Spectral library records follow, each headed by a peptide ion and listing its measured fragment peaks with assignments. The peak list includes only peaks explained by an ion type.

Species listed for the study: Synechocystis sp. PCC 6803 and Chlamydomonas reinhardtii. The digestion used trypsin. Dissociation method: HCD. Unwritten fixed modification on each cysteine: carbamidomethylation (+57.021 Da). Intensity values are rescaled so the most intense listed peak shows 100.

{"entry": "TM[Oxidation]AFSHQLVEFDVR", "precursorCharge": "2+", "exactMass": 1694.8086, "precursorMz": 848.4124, "ions": [[175.118, 19, "y1"], [249.089, 15, "b2"], [256.128, 13, "b3-CH4SO"], [274.187, 100, "y2"], [320.127, 18, "b3"], [724.369, 19, "y12++"], [764.397, 17, "y6"], [816.412, 43, "parent-CH4SO++"], [877.471, 22, "y7"], [1005.535, 30, "y8"], [1142.586, 29, "y9"], [1229.625, 28, "y10"], [1358.638, 16, "b12-CH4SO"], [1376.691, 22, "y11"], [1447.730, 15, "y12"]]}
Certainty: 99%

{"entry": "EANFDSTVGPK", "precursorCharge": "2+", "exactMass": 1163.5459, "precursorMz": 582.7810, "ions": [[120.081, 37, "F immonium"], [129.102, 18, "y1-H2O"], [155.081, 42, "int GP"], [173.092, 52, "a2"], [183.076, 41, "b2-H2O"], [201.086, 18, "b2"], [244.165, 30, "y2"], [297.119, 48, "b3-H2O"], [301.186, 72, "y3"], [501.302, 26, "y5"], [588.334, 60, "y6"], [703.359, 100, "y7"], [850.429, 67, "y8"], [964.468, 30, "y9"]]}
Certainty: 99%

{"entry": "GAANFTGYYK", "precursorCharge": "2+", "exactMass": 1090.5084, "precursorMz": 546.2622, "ions": [[129.066, 100, "b2"], [129.102, 51, "y1-H2O"], [136.075, 40, "Y immonium"], [147.113, 20, "y1"], [186.087, 20, "int AN"], [200.103, 33, "b3"], [310.175, 51, "y2"], [530.260, 36, "y4"], [631.308, 67, "y5"], [778.377, 56, "y6"], [892.420, 46, "y7"], [963.448, 27, "y8"]]}
Certainty: 99%

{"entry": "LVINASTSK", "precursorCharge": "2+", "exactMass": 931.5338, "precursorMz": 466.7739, "ions": [[129.103, 5, "y1-H2O"], [147.112, 5, "y1"], [185.165, 100, "a2"], [186.087, 4, "int NA"], [213.159, 40, "b2"], [228.133, 6, "int IN"], [234.145, 11, "y2"], [299.172, 6, "int INA"], [335.192, 10, "y3"], [386.202, 8, "int INAS"], [422.223, 15, "y4"], [493.261, 21, "y5"], [590.277, 9, "y6-NH3"], [607.303, 47, "y6"], [702.379, 6, "y7-H2O"], [720.386, 95, "y7"], [819.454, 12, "y8"]]}
Certainty: 99%